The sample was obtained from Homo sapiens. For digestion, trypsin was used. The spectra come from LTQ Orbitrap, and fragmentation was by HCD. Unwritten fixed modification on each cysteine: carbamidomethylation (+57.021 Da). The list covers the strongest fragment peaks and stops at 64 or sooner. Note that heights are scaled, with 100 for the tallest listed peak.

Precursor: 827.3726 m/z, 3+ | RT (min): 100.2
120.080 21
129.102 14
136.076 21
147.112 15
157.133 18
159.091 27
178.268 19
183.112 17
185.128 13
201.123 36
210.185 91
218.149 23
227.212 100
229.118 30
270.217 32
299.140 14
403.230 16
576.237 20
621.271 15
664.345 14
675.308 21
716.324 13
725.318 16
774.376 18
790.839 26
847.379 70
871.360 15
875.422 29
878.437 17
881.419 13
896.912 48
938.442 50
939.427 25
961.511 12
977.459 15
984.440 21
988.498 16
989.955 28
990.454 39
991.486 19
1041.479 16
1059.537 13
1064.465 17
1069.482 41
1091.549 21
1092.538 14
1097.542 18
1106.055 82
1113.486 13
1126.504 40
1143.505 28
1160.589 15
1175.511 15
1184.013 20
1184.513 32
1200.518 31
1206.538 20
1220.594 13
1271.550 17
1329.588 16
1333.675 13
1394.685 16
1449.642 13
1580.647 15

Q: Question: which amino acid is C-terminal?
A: Lysine, written K.

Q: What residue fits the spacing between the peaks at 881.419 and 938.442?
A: The two peaks differ by 57.023; this matches glycine (G), residue mass 57.021.

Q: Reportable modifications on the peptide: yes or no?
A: Yes. Mods: deamidation on N3.

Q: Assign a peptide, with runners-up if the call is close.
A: LDN(deam)GTWVLMDQHMGFLCNEAK
Estimated probability: 0.95
Lower-ranked matches: -

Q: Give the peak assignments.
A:
m/z 120.080: F immonium
m/z 129.102: y1-H2O
m/z 147.112: y1
m/z 159.091: W immonium
m/z 201.123: a2
m/z 218.149: y2
m/z 229.118: b2
m/z 621.271: y5
m/z 725.318: y12++
m/z 790.839: y13++
m/z 847.379: y14++
m/z 881.419: y7
m/z 896.912: y15++
m/z 938.442: y8
m/z 989.955: y16++
m/z 990.454: y16++ isotope
m/z 1069.482: y9
m/z 1126.504: y19++
m/z 1175.511: y20-NH3++
m/z 1184.013: y20++
m/z 1184.513: y20++ isotope
m/z 1206.538: y10
m/z 1449.642: y12
m/z 1580.647: y13

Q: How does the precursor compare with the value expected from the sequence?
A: The computed m/z is 827.3730; the error is therefore -0.4 ppm.

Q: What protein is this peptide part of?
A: DNA dC->dU-editing enzyme APOBEC-3B (APOBEC3B, Q9UH17), residues 223 to 243.